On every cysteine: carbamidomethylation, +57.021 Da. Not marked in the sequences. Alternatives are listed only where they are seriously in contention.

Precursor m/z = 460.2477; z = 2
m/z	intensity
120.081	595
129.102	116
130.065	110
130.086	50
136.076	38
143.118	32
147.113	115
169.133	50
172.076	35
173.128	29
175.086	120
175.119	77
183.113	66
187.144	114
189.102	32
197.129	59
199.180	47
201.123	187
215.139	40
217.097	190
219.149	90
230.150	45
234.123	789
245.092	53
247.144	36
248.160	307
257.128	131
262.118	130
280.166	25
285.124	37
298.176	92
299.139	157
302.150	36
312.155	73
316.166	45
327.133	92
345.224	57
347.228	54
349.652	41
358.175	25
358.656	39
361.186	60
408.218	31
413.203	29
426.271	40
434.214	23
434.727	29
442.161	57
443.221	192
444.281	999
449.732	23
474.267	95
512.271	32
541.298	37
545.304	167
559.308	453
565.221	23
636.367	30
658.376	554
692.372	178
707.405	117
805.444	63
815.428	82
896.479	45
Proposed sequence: NFVDPVTK, high, 99%
Mods: none; Backbone bonds with an ion: 7 of 7; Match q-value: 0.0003; Source protein: Desmoplakin (DSP, P15924); Position in protein: 2171-2178; Measured neutral mass: 918.481 Da
Annotation: 120.081 [imm(F)]; 129.102 [y1-H2O]; 130.086 [y1-NH3]; 147.113 [y1]; 169.133 [int. PV-CO]; 173.128 [int. VT-CO]; 183.113 [int. VT-H2O]; 197.129 [int. PV]; 201.123 [int. VT]; 219.149 [int. FV-CO]; 230.150 [y2-H2O]; 234.123 [a2]; 245.092 [b2-NH3]; 247.144 [int. FV]; 248.160 [y2]; 262.118 [b2]; 280.166 [int. PVT-H2O]; 298.176 [int. PVT]; 312.155 [int. VDP]; 347.228 [y3]; 361.186 [b3]; 413.203 [int. DPVT]; 426.271 [y4-H2O]; 444.281 [y4]; 541.298 [y5-H2O]; 559.308 [y5]; 658.376 [y6]; 805.444 [y7]

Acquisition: In terms of species, the sample is from Homo sapiens. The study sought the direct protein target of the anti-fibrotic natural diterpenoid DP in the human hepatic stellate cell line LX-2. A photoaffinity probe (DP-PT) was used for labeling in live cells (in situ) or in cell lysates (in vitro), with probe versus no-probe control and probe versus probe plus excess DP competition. Conditions of this sample: strain: LX-2; material: hepatic stellate cells (live-cell labeling); comparison: 10 µM DP-PT probe versus no-probe control. The proteins were cleaved with trypsin. How were the spectra acquired? On Q Exactive, using HCD.